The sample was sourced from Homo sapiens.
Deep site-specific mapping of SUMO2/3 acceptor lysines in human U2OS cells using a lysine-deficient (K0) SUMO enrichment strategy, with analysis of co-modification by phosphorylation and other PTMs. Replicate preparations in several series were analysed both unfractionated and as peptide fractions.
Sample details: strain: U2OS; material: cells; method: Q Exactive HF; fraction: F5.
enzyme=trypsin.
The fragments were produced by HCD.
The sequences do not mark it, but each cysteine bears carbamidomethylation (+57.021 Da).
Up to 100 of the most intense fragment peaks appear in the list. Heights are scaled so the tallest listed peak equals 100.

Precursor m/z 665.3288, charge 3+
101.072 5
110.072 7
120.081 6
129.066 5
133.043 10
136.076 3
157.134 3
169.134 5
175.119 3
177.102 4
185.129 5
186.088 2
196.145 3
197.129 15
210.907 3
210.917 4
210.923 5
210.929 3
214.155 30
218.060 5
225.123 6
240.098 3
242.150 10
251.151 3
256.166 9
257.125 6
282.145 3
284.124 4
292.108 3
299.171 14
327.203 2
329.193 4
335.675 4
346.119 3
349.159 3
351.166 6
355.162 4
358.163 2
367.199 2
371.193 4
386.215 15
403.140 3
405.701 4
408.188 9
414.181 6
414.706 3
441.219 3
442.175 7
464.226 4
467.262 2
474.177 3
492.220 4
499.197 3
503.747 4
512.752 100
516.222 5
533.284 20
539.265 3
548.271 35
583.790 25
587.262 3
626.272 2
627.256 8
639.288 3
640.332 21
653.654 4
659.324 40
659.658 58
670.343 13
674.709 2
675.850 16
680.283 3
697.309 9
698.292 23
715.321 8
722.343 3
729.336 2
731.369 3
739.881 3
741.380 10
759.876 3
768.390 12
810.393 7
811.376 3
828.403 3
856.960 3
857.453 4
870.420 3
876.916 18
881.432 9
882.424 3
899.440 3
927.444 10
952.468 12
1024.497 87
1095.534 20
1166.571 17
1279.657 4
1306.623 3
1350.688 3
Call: QLGCGQALAAPGEAHFGPGR [99%]
Modified residues: only the fixed ones | Molecular formula: C85H132N28O26S | Calculated monoisotopic mass: 1992.9588 Da | Precursor error: +2.9 ppm | Matched intensity: 87% | Bonds covered: 17 of 19 | Protein match: Scavenger receptor cysteine-rich domain-containing group B protein (SSC4D, Q8WTU2) | Residues: 513-532 | Stretches of unproven order: Q1-L2, P18-G19
Fragment ions:
  175.12 y(1)
  329.19 y(3)
  386.22 y(4)
  533.28 y(5)
  670.34 y(6)
  335.68 y(6)++
  741.38 y(7)
  371.19 y(7)++
  870.42 y(8)
  927.44 y(9)
  464.23 y(9)++
  1024.50 y(10)
  512.75 y(10)++
  1095.53 y(11)
  548.27 y(11)++
  1166.57 y(12)
  583.79 y(12)++
  1279.66 y(13)
  640.33 y(13)++
  1350.69 y(14)
  675.85 y(14)++
  739.88 y(15)++
  768.39 y(16)++
  876.92 y(18)++
  242.15 b(2)
  299.17 b(3)
  516.22 b(5)
  715.32 b(7)
  828.40 b(8)
  899.44 b(9)
  503.75 y(10)-H2O++
  539.27 y(11)-H2O++
  731.37 y(15)-NH3++
  759.88 y(16)-NH3++
  225.12 b(2)-NH3
  282.15 b(3)-NH3
  442.18 b(4)-NH3
  499.20 b(5)-NH3
  626.27 b(6)-H2O
  627.26 b(6)-NH3
  697.31 b(7)-H2O
  698.29 b(7)-NH3
  810.39 b(8)-H2O
  811.38 b(8)-NH3
  881.43 b(9)-H2O
  952.47 b(10)-H2O
  1306.62 b(14)-H2O
  722.34 b(15)-H2O++
  101.07 a(1)
  214.16 a(2)
  659.32 prec-H2O+++
  659.66 prec-NH3+++
  157.13 int. AL-CO
  185.13 int. AL
  186.09 int. GQ
  218.06 int. GC
  256.17 int. ALA
  257.13 int. GQA
  284.12 int. PGE
  327.20 int. ALAA
  346.12 int. CGQ
  355.16 int. APGE
  403.14 int. GCGQ
  492.22 int. PGEAH
  639.29 int. PGEAHF
  110.07 imm. H
  120.08 imm. F
  133.04 imm. C(cam)